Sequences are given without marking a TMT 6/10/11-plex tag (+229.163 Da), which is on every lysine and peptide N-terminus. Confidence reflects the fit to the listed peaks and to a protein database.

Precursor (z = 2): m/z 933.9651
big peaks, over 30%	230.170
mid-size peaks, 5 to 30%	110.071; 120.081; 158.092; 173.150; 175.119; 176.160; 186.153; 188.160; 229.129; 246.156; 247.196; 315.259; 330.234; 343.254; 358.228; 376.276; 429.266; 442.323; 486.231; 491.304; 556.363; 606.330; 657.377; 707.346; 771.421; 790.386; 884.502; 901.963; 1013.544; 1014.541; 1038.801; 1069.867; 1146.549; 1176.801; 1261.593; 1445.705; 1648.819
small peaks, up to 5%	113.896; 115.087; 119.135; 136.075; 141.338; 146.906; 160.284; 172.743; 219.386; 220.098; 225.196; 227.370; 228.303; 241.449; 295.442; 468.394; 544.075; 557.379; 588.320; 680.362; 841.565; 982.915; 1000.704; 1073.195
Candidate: QALDNLEM[Oxidation]FQGEAR
Conf.: confident
Modifications: oxidation on M8
Elemental formula: C76[13C]4H128N21[15N]O27S
Intensity explained: 53%
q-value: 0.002
Residues whose order the peaks leave open: L3-D4, F9-E12
Explained peaks:
F immonium	120.081
y1-NH3	158.092
y1	175.119
y2-NH3	229.129
whole tag	230.170
y2	246.156
a1	330.234
b1	358.228
b2	429.266
b4	657.377
y6	707.346
b5	771.421
y7-CH4SO	790.386
b6	884.502
p-CH4SO++	901.963
b7	1013.544
y10-CH4SO	1146.549
y13-CH4SO	1445.705

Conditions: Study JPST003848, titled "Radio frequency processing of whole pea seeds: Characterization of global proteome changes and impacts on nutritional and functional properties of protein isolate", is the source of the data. In terms of species, the sample is from Lathyrus oleraceus subsp. oleraceus. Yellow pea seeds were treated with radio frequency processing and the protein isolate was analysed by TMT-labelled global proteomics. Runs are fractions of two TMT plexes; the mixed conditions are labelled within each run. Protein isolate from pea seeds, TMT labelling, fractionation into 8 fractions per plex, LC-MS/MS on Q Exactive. Protein cleavage by trypsin. Acquisition: HCD on Q Exactive.